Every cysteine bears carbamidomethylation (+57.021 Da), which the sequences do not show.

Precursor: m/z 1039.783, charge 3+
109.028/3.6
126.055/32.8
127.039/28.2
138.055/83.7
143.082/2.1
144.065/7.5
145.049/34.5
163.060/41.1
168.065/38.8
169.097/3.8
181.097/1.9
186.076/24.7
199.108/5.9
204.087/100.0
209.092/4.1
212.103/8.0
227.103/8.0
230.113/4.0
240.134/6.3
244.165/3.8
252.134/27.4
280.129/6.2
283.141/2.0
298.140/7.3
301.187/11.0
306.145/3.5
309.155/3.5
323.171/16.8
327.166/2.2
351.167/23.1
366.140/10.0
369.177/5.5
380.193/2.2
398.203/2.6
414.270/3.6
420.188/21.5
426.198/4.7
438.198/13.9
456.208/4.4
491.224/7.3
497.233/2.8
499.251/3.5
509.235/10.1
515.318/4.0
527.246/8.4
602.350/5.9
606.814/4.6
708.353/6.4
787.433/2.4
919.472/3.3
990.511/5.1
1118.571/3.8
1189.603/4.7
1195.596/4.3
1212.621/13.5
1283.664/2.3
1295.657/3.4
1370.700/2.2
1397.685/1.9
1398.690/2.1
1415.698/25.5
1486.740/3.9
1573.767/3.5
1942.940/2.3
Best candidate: not identified
Measured neutral mass: 3116.327 Da

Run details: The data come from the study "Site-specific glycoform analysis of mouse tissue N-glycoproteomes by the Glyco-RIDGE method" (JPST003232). The sample was taken from Mus musculus. Experimental condition: material: pancreas. Proteins were subjected to digestion with trypsin. Run on LTQ Orbitrap Velos.